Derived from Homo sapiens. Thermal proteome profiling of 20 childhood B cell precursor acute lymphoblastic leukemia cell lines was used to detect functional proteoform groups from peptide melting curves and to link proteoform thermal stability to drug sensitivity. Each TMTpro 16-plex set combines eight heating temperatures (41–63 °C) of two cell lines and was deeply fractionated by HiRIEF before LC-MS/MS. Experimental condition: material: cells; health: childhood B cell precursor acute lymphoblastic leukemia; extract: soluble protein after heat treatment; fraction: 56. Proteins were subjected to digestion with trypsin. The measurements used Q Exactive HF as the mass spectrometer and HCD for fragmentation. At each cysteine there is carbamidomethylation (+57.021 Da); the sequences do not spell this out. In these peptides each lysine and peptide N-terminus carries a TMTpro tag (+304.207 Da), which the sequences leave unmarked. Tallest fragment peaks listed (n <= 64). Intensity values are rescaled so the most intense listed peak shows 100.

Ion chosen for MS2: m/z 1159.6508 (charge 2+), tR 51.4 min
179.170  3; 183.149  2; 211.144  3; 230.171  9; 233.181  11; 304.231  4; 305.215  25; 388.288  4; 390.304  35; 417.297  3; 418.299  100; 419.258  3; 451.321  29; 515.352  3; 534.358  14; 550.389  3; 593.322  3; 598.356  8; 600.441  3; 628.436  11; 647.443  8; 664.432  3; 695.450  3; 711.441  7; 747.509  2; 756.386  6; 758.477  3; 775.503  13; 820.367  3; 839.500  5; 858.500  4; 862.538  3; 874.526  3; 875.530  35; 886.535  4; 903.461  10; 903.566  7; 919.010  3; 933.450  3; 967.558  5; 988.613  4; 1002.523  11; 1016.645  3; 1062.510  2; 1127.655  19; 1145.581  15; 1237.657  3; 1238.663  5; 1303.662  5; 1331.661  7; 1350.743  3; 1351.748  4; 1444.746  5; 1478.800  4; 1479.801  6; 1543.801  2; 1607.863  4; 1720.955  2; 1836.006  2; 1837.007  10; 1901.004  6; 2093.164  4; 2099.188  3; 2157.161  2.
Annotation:
451.32,y1
598.36,y2
711.44,y3
839.50,y4
967.56,y5
418.30,b1
515.35,b2
628.44,b3
775.50,b4
862.54,b5
1237.66,b8
1350.74,b9
1478.80,b10
534.36,y2-CH4SO
647.44,y3-CH4SO
903.57,y5-CH4SO
1016.65,y6-CH4SO
1836.01,y13-CH4SO
390.30,a1
600.44,a3
747.51,a4
183.15,internal PL-CO
211.14,internal PL
305.22,tag ion
1238.66,b8 iso1
1351.75,b9 iso1
1479.80,b10 iso1
1837.01,y13-CH4SO iso1
Candidates, best first:
#1 LPLFSSCQIQQLM(ox)K isolated at M+1	0.75
#2 LPLFSSCQ(deam)IQQLM(ox)K	0.10
Deamidation and a 13C precursor both add about 1 Da.
Protein's organism: Homo sapiens | Neutral mass: 2317.287 Da (M+1 peak)